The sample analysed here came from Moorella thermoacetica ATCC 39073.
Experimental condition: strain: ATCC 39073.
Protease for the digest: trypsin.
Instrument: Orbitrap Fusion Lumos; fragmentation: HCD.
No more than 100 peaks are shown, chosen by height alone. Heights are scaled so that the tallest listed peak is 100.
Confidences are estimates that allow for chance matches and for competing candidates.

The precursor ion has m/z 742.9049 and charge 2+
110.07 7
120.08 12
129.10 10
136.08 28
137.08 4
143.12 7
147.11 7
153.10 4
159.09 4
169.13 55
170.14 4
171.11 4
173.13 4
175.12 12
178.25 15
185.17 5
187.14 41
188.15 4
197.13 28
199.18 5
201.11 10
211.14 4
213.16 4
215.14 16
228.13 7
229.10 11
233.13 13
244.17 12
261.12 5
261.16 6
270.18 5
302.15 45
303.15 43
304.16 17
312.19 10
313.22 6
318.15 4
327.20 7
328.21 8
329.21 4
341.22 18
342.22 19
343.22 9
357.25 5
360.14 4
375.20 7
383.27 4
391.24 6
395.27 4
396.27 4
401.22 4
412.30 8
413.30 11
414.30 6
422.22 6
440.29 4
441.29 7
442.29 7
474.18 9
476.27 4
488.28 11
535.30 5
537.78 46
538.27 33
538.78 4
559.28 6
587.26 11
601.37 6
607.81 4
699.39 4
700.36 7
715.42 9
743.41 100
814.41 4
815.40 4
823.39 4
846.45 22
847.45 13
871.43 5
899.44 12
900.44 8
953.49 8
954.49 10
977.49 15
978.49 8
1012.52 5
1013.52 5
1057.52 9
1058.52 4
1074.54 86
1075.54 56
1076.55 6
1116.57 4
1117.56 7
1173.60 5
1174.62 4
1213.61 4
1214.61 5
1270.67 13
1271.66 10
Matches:
#1 TLPVPMMNILNGGK	high
Modifications: none
Error: +4.1 ppm
Share of listed intensity explained: 42%
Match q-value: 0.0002
Residues the ladder does not order: T1-L2, M7-N8
Assignments: 1074.54 -> y(10) | 1075.54 -> y(10) isotope | 537.78 -> y(10)^2 | 187.14 -> a(2) | 538.27 -> y(10)^2 isotope | 197.13 -> b(2)-18 | 846.45 -> y(8) | 341.22 -> int NIL | 215.14 -> b(2) | 977.49 -> y(9) | 1270.67 -> y(12) | 847.45 -> y(8) isotope | 488.28 -> y(5) | 1271.66 -> y(12) isotope | 129.10 -> y(1)-18 | 312.19 -> b(3) | 474.18 -> int PMMN | 1057.52 -> y(10)-17 | 978.49 -> y(9) isotope | 700.36 -> int PMMNIL | 375.20 -> y(4) | 147.11 -> y(1) | 1076.55 -> y(10) 2nd isotope | 601.37 -> y(6) | 261.16 -> y(3) | 1173.60 -> y(11) | 1058.52 -> y(10)-17 isotope | 188.15 -> a(2) isotope | 360.14 -> int PMM | 538.78 -> y(10)^2 2nd isotope